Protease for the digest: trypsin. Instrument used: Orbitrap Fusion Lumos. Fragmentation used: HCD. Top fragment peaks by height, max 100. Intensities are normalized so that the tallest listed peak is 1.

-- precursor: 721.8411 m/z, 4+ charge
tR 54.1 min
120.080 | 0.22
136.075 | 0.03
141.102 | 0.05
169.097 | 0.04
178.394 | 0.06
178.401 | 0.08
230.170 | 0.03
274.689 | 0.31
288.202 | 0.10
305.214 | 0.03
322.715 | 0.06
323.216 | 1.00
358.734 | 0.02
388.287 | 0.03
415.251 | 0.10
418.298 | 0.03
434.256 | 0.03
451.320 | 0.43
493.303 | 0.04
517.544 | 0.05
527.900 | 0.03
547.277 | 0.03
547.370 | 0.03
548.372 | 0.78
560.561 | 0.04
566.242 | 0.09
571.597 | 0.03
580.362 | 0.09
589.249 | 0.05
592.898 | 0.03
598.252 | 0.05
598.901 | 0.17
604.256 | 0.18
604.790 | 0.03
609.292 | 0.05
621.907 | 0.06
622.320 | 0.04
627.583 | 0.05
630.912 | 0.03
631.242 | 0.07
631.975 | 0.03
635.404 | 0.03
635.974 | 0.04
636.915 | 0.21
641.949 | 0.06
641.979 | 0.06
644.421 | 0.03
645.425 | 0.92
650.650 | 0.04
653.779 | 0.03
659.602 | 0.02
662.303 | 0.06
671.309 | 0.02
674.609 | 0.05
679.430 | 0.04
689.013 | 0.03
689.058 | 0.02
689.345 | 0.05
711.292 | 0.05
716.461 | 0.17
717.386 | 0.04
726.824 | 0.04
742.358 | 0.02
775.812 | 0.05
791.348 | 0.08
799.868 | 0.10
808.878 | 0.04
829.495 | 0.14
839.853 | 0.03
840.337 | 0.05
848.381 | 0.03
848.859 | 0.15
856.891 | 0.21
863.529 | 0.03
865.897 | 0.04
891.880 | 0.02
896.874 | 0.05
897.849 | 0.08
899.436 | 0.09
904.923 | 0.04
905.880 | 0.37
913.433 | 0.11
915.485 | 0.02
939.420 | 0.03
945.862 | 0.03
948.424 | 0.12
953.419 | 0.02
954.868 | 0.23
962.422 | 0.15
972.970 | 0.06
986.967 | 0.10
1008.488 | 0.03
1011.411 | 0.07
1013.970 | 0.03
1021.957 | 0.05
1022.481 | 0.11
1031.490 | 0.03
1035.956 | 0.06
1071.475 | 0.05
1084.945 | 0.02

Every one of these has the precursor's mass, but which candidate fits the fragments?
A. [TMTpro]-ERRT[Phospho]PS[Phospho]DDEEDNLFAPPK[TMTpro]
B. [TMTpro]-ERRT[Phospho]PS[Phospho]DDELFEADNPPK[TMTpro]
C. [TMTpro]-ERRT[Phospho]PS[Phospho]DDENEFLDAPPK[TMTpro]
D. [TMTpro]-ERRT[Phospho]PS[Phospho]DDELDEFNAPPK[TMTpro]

(A)
The b and y ion matches total 22 for A, 12 for B, 13 for C and 13 for D.

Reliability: firm
Ion assignments: 323.216: y3++, 645.425: y3, 548.372: y2, 451.320: y1, 905.880: b12-H3PO4++, 274.689: y2++, 954.868: b12++, 120.080: F immonium, 636.915: b12+++, 716.461: y4, 598.901: b11+++, 848.859: b11-H3PO4++, 962.422: b13-H3PO4++, 829.495: b4-H3PO4, 415.251: b4-H3PO4++, 791.348: b10-H3PO4++, 897.849: b11++, 1011.411: b13++, 1035.956: b14-H3PO4++, 662.303: b8-H3PO4++, 141.102: int AP-CO, 517.544: b9+++, 1071.475: b15-H3PO4++, 711.292: b8++, 775.812: b9++, 840.337: b10++, 674.609: b13+++, 169.097: int AP, 560.561: b10+++, 726.824: b9-H3PO4++, 604.790: b7-H3PO4++, 547.277: b6-H3PO4++, 305.214: tag ion, 945.862: b12-H2O++, 434.256: b1, 653.779: b7++, 863.529: y5, 358.734: y4++, 1084.945: b14++